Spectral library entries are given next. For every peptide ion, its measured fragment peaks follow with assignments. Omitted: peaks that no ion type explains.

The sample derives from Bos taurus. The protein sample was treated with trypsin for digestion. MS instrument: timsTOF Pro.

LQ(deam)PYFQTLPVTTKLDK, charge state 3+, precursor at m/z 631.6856
215.142	68	a2
243.138	89	b2
353.213	35	y6^2
451.275	251	y8^2
536.254	41	int(PYFQ)
550.976	999	y14^3
604.366	58	y5
613.363	26	y11-18^2
622.370	33	y11^2
622.866	38	y11^2 13C
625.684	69	precursor-18^3
637.298	144	int(PYFQT)
695.901	107	y12^2
705.412	90	y6
750.385	89	a6
778.377	39	b6
817.454	25	y14-17^2
825.957	998	y14^2
879.427	27	b7
901.532	260	y8
1115.661	57	y10
Conf.: 98%

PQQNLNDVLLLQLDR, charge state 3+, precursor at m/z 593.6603
322.695	53	y5^2
354.179	99	b3
403.230	218	y3
435.776	56	y7^2
468.220	216	b4
531.290	398	y4
564.284	47	b5-17
581.297	263	b5
644.373	955	y5
757.456	999	y6
810.371	518	b7
870.539	551	y7
909.439	259	b8
1022.529	65	b9
1084.637	65	y9
Conf.: 99%